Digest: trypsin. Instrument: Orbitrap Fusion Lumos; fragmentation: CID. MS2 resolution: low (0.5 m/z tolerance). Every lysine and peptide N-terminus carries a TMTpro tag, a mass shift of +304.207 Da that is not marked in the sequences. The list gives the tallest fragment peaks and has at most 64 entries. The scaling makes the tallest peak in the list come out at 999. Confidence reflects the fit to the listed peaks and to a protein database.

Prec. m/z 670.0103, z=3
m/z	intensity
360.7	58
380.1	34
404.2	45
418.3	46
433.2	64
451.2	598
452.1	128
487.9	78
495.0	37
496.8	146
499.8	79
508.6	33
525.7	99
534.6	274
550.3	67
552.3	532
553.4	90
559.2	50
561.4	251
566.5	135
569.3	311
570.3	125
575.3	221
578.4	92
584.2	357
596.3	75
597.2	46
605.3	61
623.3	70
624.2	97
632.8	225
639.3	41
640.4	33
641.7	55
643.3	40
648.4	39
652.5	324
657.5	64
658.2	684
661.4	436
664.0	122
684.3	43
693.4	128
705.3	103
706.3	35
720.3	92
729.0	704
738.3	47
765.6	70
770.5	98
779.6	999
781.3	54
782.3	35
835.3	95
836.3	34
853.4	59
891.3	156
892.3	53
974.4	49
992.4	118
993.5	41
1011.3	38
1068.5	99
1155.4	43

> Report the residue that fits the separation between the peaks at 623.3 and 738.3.
The gap equals 115.0 and corresponds to aspartate (D), which has a residue mass of 115.0.

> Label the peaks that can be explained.
y1 +K (451.2), y2 +T (552.3), y3 +A (623.3), y4 +D (738.3), y5 +D (853.4), y8^2 +WTY (652.5), b1 +V (404.2), b4 +DGE (705.3), b5 +W (891.3), b6 +T (992.4), b6^2 (496.8), b7 +Y (1155.4), b7^2 (578.4), b9^2 +DD (693.4), b10^2 +A (729.0), b11^2 +T (779.6), y1-H2O (433.2), y3-H2O (605.3), y5-H2O (835.3), b6-H2O (974.4), b7-H2O^2 (569.3), b9-H2O^2 (684.3), b11-H2O^2 (770.5), parent-H2O^3 (664.0), y1 isotope (452.1), y2 isotope (553.4), b4 isotope (706.3), b5 isotope (892.3), b6 isotope (993.5)

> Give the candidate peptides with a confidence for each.
VDGEWTYDDATK
Confidence: 0.99
Other possibilities: none

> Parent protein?
Immunoglobulin G-binding protein G (spg, P06654, Streptococcus sp.), residues 265 to 276.

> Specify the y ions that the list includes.
y1, y2, y3, y4, y5 and y8.

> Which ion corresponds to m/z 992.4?
The identity of the m/z 992.4 peak is b6: the first 6 residues (VDGEWT), charge 1+.